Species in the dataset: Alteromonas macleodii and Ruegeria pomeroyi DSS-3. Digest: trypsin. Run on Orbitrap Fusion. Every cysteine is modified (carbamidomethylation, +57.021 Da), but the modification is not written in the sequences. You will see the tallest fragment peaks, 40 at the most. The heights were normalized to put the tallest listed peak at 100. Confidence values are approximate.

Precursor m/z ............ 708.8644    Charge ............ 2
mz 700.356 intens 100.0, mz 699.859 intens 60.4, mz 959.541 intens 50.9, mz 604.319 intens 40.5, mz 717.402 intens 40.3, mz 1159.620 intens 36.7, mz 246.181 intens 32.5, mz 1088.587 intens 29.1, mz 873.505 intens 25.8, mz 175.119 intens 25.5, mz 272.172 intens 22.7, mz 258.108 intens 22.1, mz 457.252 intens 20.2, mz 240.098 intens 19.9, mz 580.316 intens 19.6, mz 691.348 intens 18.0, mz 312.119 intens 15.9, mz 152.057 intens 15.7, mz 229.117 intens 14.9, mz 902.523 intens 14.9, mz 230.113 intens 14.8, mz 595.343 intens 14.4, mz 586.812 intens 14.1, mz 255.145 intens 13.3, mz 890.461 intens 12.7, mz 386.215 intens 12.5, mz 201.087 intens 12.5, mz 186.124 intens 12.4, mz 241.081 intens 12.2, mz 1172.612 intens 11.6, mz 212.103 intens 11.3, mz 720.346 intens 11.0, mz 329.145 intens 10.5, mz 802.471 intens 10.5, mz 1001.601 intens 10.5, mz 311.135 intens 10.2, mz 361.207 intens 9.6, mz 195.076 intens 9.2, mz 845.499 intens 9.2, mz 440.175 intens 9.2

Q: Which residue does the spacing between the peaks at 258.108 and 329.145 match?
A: Here the gap is 71.037, a match for alanine (A) with its residue mass of 71.037.

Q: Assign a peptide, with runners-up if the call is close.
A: QEAEGGKLFANPR
How sure: confident, 99%

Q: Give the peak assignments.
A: y1 (175.119), GK internal (186.124), EA internal (201.087), NP internal (212.103), a2 (230.113), b2-H2O (240.098), b2-NH3 (241.081), y2-NH3 (255.145), b2 (258.108), y2 (272.172), b3-H2O (311.135), b3-NH3 (312.119), b3 (329.145), y3 (386.215), b4-H2O (440.175), y4 (457.252), y11(2+) (580.316), y5 (604.319), precursor-H2O(2+) (699.859), precursor-NH3(2+) (700.356), y6 (717.402), y7 (845.499), y8 (902.523), y9 (959.541), y10 (1088.587), y11 (1159.620)
Probably co-isolated: IDTSKAEALKDVK (2+), giving b2 (229.117), y2 (246.181), y3 (361.207), y7 (802.471), y8 (873.505), y9 (1001.601), b11 (1172.612)